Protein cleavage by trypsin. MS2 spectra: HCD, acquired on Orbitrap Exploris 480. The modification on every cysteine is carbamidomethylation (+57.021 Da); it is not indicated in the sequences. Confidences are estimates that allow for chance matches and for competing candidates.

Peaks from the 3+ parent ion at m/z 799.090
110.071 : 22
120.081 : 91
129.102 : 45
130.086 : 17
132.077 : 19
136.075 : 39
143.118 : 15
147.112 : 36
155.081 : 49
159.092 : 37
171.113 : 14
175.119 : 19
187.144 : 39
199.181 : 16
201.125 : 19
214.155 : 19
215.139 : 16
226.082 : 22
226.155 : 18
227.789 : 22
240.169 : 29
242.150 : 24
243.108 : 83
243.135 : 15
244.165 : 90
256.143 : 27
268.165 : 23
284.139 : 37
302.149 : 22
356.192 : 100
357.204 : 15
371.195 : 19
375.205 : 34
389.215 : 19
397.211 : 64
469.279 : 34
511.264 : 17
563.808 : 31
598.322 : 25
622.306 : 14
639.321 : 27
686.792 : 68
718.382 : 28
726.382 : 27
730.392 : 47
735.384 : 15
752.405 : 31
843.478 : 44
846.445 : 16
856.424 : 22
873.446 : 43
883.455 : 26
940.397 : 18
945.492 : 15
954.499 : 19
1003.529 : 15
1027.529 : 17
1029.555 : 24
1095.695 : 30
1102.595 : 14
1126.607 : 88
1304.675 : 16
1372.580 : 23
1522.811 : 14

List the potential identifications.
- NQLLEQFPGIEPWLNQIMPK, firm

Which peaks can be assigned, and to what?
356.19 b3; 120.08 imm F; 244.17 y2; 1126.61 y9; 243.11 b2; 397.21 int. PGIE; 155.08 int. PG; 730.39 y6; 129.10 y1-H2O; 843.48 y7; 873.45 b7; 159.09 imm W; 284.14 int. PW; 147.11 y1; 375.21 y3; 469.28 b4; 563.81 y9++; 752.41 int. PWLNQI; 718.38 y18+++; 639.32 int. PWLNQ; 256.14 int. PW-CO; 726.38 b6; 598.32 b5; 242.15 int. QL; 1029.56 y8; 268.17 int. PGI; 226.08 b2-NH3; 302.15 int. FPG; 856.42 b7-NH3; 371.20 int. LEQ; 214.16 int. QL-CO; 226.16 y2-H2O; 1027.53 b9; 130.09 y1-NH3; 511.26 int. PWLN; 215.14 int. LE-CO; 143.12 int. GI-CO; 243.14 int. LE; 1522.81 y13; 171.11 int. GI